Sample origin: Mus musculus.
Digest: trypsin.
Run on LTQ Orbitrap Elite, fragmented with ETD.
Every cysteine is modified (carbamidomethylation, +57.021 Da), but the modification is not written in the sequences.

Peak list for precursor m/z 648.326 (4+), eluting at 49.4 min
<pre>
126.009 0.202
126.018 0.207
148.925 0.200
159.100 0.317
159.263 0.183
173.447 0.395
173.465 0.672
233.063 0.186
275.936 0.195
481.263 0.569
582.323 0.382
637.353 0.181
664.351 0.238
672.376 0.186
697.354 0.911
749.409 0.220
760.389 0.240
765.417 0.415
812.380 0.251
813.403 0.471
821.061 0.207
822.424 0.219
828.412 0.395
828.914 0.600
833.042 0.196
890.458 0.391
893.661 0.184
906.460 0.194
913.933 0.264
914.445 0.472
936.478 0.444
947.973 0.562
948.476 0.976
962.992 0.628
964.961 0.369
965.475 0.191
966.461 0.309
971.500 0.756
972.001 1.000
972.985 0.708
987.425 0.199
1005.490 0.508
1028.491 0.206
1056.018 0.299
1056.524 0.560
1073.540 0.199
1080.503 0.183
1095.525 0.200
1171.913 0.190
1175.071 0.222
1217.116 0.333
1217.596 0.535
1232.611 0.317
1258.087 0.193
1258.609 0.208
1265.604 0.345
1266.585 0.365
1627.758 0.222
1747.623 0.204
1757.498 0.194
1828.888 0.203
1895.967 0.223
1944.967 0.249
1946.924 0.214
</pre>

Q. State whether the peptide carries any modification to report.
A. None to report.

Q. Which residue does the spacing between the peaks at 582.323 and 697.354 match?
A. The gap equals 115.031 and corresponds to aspartate (D), which has a residue mass of 115.027.

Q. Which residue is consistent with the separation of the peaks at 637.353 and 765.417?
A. The residue mass of glutamine (Q) is 128.059, which matches the gap of 128.064.

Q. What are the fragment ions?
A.
159.10,z1
481.26,z5
582.32,c5
637.35,z7
697.35,c6
760.39,c22+++
765.42,z8
812.38,c7
821.06,z24+++
822.42,z9
828.41,c15++
828.91,c15++ M+1
890.46,z18++
913.93,c17++
936.48,z10
947.97,z19++
948.48,z19++ M+1
966.46,c9
1005.49,z20++
1056.02,c20++
1056.52,c20++ M+1
1073.54,z11
1217.12,c24++
1265.60,c12

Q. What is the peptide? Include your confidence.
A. LQPPEDDGPEVARPHNGQVGAPPGR
Match confidence: 0.99
Other candidates: none in contention

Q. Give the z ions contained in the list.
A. z1, z5, z7, z8, z9, z10, z11, z18, z19, z20 and z24.

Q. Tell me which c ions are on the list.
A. c5, c6, c7, c9, c12, c15, c17, c20, c22 and c24.